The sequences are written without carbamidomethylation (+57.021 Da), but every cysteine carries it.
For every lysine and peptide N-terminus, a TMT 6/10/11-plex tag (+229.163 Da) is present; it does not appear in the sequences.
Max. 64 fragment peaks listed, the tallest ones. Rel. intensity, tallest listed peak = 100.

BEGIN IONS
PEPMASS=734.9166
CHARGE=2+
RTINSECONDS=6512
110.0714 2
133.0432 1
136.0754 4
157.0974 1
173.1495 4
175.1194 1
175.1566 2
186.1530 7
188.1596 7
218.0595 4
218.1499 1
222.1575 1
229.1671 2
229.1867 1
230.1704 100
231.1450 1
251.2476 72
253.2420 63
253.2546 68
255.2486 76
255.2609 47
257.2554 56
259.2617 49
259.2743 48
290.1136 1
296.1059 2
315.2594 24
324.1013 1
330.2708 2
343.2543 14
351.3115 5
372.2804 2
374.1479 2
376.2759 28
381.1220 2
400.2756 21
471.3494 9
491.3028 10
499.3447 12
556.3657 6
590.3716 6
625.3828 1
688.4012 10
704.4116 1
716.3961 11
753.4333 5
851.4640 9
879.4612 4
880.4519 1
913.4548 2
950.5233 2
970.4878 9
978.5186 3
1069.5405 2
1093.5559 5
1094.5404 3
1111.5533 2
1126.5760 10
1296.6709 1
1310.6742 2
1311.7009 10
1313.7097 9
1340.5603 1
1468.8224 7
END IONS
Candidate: IGVGCYVDK, 99%
Chemical formula: C60[13C]8H111N13[15N]2O18S
Mass error: +1.7 ppm
Intensity explained: 36%
Bonds covered: 8 of 8
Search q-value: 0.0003
Order taken from the database: none
Peak annotations:
230.1704 → intact tag
376.2759 → y(1)
315.2594 → a(1)
400.2756 → b(2)
343.2543 → b(1)
499.3447 → b(3)
716.3961 → b(5)
688.4012 → a(5)
1126.5760 → y(8)
491.3028 → y(2)
471.3494 → a(3)
851.4640 → a(6)
970.4878 → y(6)
1468.8224 → precursor
590.3716 → y(3)
556.3657 → b(4)
753.4333 → y(4)
1093.5559 → b(8)
136.0754 → imm. Y
879.4612 → b(6)
381.1220 → internal GCY
374.1479 → internal GVGC
372.2804 → a(2)
133.0432 → imm. C(cam)

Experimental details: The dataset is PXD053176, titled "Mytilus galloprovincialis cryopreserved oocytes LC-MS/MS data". In terms of species, the sample is from Mytilus galloprovincialis. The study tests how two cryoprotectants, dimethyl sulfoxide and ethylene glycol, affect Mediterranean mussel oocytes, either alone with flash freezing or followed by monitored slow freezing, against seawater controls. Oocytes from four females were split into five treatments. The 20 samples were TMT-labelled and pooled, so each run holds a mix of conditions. The sample: material: oocytes; multiplexed conditions: seawater control, DMSO 1.5 M, ethylene glycol 1.5 M, each cryoprotectant with flash freezing or monitored slow freezing; fraction: 4. Proteolysis was carried out with trypsin. Run on LTQ Orbitrap Elite.